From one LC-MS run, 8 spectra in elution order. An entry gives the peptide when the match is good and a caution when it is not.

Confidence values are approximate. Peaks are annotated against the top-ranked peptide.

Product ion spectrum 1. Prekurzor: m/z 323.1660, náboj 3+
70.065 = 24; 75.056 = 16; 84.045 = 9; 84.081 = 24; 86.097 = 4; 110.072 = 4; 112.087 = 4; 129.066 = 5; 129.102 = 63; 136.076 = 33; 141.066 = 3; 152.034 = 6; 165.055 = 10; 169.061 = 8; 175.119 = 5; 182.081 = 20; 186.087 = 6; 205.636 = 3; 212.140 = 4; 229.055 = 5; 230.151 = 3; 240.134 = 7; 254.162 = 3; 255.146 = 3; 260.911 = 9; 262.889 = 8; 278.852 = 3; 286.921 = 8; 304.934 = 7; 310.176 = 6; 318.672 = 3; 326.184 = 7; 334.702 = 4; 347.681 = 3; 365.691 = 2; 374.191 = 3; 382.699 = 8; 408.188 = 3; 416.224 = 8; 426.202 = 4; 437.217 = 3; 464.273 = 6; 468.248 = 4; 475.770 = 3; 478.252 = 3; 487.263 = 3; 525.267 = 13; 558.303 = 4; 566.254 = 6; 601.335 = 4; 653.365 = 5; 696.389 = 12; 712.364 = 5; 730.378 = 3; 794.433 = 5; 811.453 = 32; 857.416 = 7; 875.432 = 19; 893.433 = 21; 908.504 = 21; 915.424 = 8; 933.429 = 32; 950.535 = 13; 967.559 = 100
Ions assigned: 182.081 [y1] | 310.176 [y2] | 468.248 [y4] | 525.267 [y5] | 653.365 [y6] | 186.087 [b2] | 318.672 [y6-17^2] | 382.699 [y7-18^2] | 893.433 [y8-17] | 169.061 [b2-17] | 426.202 [b4-17] | 84.045 [immonium E-18] | 84.081 [immonium K-17] | 136.076 [immonium Y]
Call: GQEKGGTKY [99%]

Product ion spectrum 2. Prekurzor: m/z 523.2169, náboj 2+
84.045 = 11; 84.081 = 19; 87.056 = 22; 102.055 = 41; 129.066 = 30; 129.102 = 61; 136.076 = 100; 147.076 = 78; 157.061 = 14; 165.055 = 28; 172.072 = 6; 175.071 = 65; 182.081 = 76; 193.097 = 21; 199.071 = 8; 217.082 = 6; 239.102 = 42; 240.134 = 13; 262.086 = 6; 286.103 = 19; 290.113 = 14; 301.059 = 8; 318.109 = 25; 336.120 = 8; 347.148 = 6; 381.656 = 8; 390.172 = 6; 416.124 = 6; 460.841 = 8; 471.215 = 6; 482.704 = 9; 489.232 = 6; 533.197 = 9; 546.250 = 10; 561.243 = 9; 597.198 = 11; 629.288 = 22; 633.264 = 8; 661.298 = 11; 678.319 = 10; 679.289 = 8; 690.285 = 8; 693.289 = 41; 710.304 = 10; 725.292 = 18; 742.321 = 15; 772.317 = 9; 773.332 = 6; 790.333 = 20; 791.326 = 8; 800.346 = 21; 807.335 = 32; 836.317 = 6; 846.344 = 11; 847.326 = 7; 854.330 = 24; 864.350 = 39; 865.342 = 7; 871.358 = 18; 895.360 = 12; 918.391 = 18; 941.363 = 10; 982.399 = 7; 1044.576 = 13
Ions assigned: 182.081 [y1] | 239.102 [y2] | 742.321 [y7] | 871.358 [y8] | 175.071 [b2] | 489.232 [b5] | 546.250 [b6] | 693.289 [b7] | 347.148 [b7^2] | 807.335 [b8] | 864.350 [b9] | 336.120 [y3-17] | 597.198 [y6-17] | 678.319 [y7-64] | 725.292 [y7-17] | 854.330 [y8-17] | 941.363 [y9-17] | 157.061 [b2-18] | 286.103 [b3-18] | 471.215 [b5-18] | 629.288 [b7-64] | 846.344 [b9-18] | 847.326 [b9-17] | 147.076 [a2] | 172.072 [int(NG)] | 199.071 [int(SE-18)] | 217.082 [int(SE)] | 262.086 [int(M[Oxidation]N)] | 84.045 [immonium E-18] | 84.081 [immonium K-17] | 87.056 [immonium N] | 102.055 [immonium E] | 136.076 [immonium Y]
Call: SSEKGGM[Oxidation]NGY [99%]

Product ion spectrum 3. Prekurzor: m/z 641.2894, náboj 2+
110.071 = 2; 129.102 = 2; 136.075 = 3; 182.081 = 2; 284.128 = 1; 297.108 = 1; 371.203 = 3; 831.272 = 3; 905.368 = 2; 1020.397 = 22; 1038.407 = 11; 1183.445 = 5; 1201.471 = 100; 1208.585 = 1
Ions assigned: 182.081 [y1] | 297.108 [y2] | 136.075 [immonium Y]
Call: RQLEETNNDY [60%]

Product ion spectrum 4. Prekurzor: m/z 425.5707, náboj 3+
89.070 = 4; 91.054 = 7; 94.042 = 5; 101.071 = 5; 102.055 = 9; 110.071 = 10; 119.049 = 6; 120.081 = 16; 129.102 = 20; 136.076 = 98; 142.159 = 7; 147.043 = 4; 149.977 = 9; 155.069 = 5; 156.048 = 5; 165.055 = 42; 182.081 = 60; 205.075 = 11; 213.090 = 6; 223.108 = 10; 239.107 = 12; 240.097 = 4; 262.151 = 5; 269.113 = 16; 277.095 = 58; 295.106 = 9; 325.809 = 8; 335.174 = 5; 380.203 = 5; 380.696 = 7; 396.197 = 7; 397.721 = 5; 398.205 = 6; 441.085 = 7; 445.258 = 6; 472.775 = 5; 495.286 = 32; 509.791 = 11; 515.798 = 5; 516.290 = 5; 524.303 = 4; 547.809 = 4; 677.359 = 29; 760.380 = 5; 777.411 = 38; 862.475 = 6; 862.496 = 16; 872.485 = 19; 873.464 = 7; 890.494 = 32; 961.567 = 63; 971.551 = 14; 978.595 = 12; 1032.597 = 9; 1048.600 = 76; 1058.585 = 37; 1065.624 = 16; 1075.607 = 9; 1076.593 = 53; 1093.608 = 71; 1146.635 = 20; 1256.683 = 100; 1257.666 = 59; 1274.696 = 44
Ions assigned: 182.081 [y1] | 269.113 [y2] | 862.475 [y7] | 509.791 [y8^2] | 1146.635 [y9] | 397.721 [b6^2] | 240.097 [b2-17] | 396.197 [b3-17] | 777.411 [b6-17] | 890.494 [b7-17] | 445.258 [b7-18^2] | 495.286 [b8-17^2] | 1075.607 [b9-18] | 1076.593 [b9-17] | 101.071 [a1] | 1274.696 [prec] | 136.076 [immonium Y]
Call: QQRPQRLVSY [99%]

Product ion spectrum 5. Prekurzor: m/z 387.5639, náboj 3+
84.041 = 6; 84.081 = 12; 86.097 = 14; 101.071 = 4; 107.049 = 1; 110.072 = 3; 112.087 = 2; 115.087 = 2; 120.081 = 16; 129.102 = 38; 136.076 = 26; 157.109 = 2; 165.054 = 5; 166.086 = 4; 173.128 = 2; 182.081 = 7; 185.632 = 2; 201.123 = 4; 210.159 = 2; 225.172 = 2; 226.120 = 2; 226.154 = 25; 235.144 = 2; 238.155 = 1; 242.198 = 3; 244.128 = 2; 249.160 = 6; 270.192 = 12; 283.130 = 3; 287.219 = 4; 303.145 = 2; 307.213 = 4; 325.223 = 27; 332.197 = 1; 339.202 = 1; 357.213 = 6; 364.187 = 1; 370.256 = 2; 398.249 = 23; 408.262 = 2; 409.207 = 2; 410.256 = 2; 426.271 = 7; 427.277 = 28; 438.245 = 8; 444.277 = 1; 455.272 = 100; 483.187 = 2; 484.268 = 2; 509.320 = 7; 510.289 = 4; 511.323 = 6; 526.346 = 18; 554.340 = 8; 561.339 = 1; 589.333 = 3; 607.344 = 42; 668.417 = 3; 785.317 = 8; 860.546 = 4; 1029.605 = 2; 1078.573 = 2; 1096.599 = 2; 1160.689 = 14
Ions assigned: 182.081 [y1] | 283.130 [y2] | 510.289 [y4] | 607.344 [y5] | 270.192 [b2] | 398.249 [b3] | 455.272 [b4] | 554.340 [b5] | 364.187 [y3-18] | 589.333 [y5-18] | 438.245 [b4-17] | 860.546 [b8-18] | 242.198 [a2] | 370.256 [a3] | 427.277 [a4] | 526.346 [a5] | 173.128 [int(VT-28)] | 201.123 [int(VT)] | 226.154 [int(PK)] | 325.223 [int(VPK)] | 426.271 [int(PKVT)] | 84.081 [immonium K-17] | 86.097 [immonium L/I] | 101.071 [immonium Q] | 112.087 [immonium R-17] | 136.076 [immonium Y]
Call: RIQGVPKVTY [99%]

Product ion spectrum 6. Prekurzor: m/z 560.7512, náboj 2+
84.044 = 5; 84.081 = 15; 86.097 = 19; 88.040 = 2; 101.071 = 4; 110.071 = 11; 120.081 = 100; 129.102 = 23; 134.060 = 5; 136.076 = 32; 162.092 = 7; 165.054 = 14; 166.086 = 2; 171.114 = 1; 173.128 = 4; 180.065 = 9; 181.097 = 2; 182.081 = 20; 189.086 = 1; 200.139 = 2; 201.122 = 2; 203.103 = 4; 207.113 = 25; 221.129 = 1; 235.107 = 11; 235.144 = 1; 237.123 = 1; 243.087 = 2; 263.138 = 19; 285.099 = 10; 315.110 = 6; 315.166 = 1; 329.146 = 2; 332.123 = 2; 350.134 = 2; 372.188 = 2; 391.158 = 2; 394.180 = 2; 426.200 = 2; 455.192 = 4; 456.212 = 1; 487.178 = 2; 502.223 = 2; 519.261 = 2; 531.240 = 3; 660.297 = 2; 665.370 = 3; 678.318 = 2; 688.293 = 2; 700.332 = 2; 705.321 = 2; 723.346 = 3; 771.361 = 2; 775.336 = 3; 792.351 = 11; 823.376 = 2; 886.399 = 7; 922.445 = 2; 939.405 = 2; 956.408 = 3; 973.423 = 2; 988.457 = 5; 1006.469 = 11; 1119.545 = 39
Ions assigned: 182.081 [y1] | 329.146 [y2] | 700.332 [y5] | 771.361 [y6] | 886.399 [y7] | 973.423 [y8] | 235.107 [b2] | 350.134 [b3] | 678.318 [b6] | 792.351 [b7] | 939.405 [b8] | 956.408 [y8-17] | 332.123 [b3-18] | 660.297 [b6-18] | 775.336 [b7-17] | 207.113 [a2] | 200.139 [int(AK)] | 315.166 [int(DAK)] | 372.188 [int(KEN)] | 391.158 [int(ENF)] | 84.044 [immonium E-18] | 84.081 [immonium K-17] | 88.040 [immonium D] | 120.081 [immonium F] | 136.076 [immonium Y]
Call: FSDAKENFY [99%]

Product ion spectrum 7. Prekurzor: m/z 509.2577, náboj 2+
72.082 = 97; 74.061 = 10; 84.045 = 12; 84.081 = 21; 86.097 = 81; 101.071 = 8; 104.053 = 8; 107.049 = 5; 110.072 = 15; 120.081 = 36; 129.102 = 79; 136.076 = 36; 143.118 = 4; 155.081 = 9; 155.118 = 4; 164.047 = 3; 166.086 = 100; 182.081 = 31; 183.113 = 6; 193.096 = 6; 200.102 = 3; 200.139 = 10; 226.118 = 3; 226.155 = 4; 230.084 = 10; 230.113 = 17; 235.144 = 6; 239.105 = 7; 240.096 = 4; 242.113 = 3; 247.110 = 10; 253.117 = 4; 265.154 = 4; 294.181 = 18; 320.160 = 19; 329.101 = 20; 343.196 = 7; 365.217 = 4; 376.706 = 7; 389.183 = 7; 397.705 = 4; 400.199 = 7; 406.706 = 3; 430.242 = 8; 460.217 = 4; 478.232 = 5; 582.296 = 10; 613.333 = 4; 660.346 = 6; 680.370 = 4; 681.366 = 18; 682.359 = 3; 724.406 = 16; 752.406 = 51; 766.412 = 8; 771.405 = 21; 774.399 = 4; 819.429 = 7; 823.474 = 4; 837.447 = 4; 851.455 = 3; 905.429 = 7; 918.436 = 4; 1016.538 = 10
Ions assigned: 166.086 [y1] | 294.181 [y2] | 365.217 [y3] | 613.333 [y5] | 771.405 [y7] | 918.436 [y8] | 247.110 [b2] | 183.113 [b2-64] | 320.160 [int(ATF)] | 72.082 [immonium V] | 74.061 [immonium T] | 84.081 [immonium K-17] | 104.053 [immonium M] | 120.081 [immonium F]
Call: VM[Oxidation]SATFAKF [98%]

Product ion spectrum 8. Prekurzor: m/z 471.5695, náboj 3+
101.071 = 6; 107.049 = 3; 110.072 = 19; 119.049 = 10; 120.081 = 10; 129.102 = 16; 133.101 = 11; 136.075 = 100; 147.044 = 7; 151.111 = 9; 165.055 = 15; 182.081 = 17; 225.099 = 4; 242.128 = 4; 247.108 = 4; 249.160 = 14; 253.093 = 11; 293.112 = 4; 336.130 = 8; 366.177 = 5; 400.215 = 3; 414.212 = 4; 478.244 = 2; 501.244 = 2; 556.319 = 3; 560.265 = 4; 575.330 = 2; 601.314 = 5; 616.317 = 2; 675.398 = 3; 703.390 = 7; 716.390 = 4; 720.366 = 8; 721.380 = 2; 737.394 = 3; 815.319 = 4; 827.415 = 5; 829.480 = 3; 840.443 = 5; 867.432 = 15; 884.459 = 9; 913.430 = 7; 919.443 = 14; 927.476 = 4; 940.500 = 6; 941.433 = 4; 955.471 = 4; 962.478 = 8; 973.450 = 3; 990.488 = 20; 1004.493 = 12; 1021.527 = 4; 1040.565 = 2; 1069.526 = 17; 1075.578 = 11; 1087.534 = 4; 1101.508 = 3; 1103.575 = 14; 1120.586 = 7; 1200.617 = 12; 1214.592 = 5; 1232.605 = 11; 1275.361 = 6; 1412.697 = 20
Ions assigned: 182.081 [y1] | 737.394 [y6] | 884.459 [y7] | 1021.527 [y8] | 919.443 [b7] | 990.488 [b8] | 1103.575 [b9] | 616.317 [b10^2] | 293.112 [y2-17] | 720.366 [y6-17] | 867.432 [y7-17] | 1004.493 [y8-17] | 560.265 [y9-17^2] | 1232.605 [y10-17] | 973.450 [b8-17] | 1214.592 [b10-17] | 249.160 [a2] | 1075.578 [a9] | 1412.697 [prec] | 225.099 [int(DH-28)] | 253.093 [int(DH)] | 366.177 [int(LDH)] | 101.071 [immonium Q] | 110.072 [immonium H] | 120.081 [immonium F] | 136.075 [immonium Y]
Call: YLDHFSRALQY [99%]

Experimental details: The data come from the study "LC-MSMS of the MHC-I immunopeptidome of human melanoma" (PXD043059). Material from Homo sapiens was analysed. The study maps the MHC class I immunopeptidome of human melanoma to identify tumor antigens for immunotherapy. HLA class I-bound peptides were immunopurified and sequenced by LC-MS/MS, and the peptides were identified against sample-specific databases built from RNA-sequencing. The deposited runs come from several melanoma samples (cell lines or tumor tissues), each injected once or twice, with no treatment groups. The peptides were not produced by a protease digestion step. These spectra were measured on orbitrap.